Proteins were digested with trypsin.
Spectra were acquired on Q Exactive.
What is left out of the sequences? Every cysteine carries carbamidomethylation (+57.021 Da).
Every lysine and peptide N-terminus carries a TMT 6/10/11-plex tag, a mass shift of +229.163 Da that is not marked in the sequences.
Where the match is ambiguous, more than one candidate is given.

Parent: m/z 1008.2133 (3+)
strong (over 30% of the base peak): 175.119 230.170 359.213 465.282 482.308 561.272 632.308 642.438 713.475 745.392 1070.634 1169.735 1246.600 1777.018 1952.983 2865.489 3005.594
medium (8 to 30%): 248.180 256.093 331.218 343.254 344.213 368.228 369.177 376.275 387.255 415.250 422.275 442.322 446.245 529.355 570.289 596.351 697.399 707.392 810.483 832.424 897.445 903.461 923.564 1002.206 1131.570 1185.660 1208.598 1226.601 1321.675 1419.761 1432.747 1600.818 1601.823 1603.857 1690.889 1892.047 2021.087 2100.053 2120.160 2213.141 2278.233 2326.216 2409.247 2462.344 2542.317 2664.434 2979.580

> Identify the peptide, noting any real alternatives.
ESDALSAVEDKSFDFILTNPPIR
Confidence in the match: 99%

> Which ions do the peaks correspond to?
cleaved tag = 230.17; b3 = 561.27; y9 = 1070.63; y13 = 1777.02; b14 = 1952.98; y4 = 482.31; b10 = 1246.60; y4-NH3 = 465.28; y1 = 175.12; b5 = 745.39; b4 = 632.31; b1 = 359.21; b15 = 2100.05; y20 = 2462.34; b6 = 832.42; b7 = 903.46; b16 = 2213.14; y7 = 810.48; y12 = 1419.76; precursor-H2O^3+ = 1002.21; a1 = 331.22; y14 = 1892.05; y6 = 697.40; y5 = 596.35; b11 = 1603.86; y18 = 2278.23; y10 = 1185.66; b9 = 1131.57; b2 = 446.25; y8 = 923.56; b18-H2O = 2409.25; internal DKSF = 707.39; y16 = 2120.16; b17 = 2326.22; y3-NH3 = 368.23; b12 = 1690.89; y15 = 2021.09

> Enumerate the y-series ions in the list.
y1, y4, y5, y6, y7, y8, y9, y10, y12, y13, y14, y15, y16, y18 and y20.

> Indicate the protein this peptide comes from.
Class I SAM-dependent methyltransferase (G0X02_09770, A0A6G4IWH3), residues 116 to 138; the same sequence is also encoded elsewhere (other genes: 8).

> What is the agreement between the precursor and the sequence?
The calculated m/z equals 1008.2094; accordingly, the error equals +3.8 ppm.